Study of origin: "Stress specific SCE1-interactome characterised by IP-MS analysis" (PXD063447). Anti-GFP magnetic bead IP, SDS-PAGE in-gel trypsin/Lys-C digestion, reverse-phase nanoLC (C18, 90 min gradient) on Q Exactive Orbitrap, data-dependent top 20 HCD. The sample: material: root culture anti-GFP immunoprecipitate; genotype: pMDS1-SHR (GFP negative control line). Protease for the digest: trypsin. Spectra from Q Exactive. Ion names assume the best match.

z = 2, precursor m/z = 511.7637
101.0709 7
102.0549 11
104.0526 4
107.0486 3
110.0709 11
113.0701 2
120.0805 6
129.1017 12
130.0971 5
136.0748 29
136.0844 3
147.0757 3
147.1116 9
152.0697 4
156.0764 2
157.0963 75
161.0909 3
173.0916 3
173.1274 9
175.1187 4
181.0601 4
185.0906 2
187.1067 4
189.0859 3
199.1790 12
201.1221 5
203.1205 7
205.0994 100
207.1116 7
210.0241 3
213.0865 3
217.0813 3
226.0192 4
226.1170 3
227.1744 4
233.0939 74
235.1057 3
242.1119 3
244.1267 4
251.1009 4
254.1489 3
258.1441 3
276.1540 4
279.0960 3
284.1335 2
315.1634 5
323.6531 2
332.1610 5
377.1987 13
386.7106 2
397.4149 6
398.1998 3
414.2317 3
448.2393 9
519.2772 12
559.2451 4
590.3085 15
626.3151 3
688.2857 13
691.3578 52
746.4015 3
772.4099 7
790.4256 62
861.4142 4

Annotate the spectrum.
y1 +K (147.1116); y2 +E (276.1540); y3 +T (377.1987); y4 +A (448.2393); y5 +A (519.2772); y6 +A (590.3085); y7 +T (691.3578); y8 +V (790.4256); b2 +TM (233.0939); b3 +V (332.1610); y1-H2O (129.1017); y2-H2O (258.1441); y8-H2O (772.4099); y8-H2O++ (386.7106); a2 (205.0994); internal TA (173.0916); internal VT-CO (173.1274); internal VT (201.1221); internal TAA-H2O (226.1170); internal TAA (244.1267); internal TAAA (315.1634); Imm-E (102.0549); Imm-M (104.0526)

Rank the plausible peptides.
TMVTAAATEK
How sure: 99%
Other candidates: n/a

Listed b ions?
b2 and b3.

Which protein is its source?
Protein SHORT-ROOT (SHR, Q9SZF7), residues 205 to 214 (shared; other genes: 1).

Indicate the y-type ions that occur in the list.
y1, y2, y3, y4, y5, y6, y7 and y8.